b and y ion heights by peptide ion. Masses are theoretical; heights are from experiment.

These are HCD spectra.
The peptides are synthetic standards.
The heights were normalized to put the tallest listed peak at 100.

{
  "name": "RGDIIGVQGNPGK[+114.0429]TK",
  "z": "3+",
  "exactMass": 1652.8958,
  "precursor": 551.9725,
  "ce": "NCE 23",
  "peak_list": [[147.113,3,"y1"],[248.160,9,"y2"],[278.166,3,"b5(2+)"],[306.677,12,"b6(2+)"],[322.690,49,"y5(2+)"],[329.157,2,"b3"],[356.211,39,"b7(2+)"],[379.711,7,"y6(2+)"],[408.222,8,"y7(2+)"],[420.240,14,"b8(2+)"],[442.241,15,"b4"],[448.751,23,"b9(2+)"],[472.251,18,"y8(2+)"],[490.298,2,"y3"],[505.773,11,"b10(2+)"],[521.786,5,"y9(2+)"],[547.320,11,"y4"],[550.296,7,"y10(2+)"],[555.325,37,"b5"],[606.838,1,"y11(2+)"],[612.346,89,"b6"],[644.373,100,"y5"],[703.879,3,"b13(2+)"],[711.415,73,"b7"],[754.402,2,"b14(2+)"],[758.416,15,"y6"],[815.437,53,"y7"],[839.473,17,"b8"],[896.495,11,"b9"],[943.496,18,"y8"],[1010.538,19,"b10"],[1099.585,2,"y10"]]
}

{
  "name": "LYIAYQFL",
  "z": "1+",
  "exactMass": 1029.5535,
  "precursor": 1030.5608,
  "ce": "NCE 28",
  "peak_list": [[132.102,15,"y1"],[277.155,100,"b2"],[279.170,16,"y2"],[390.239,82,"b3"],[407.229,20,"y3"],[461.276,71,"b4"],[570.292,12,"y4"],[624.339,31,"b5"],[752.398,29,"b6"],[899.466,25,"b7"]]
}

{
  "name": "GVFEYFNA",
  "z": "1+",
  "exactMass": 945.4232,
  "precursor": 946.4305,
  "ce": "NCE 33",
  "peak_list": [[157.097,13,"b2"],[204.098,39,"y2"],[304.166,100,"b3"],[351.166,18,"y3"],[433.208,63,"b4"],[514.230,6,"y4"],[596.271,20,"b5"],[743.340,4,"b6"]]
}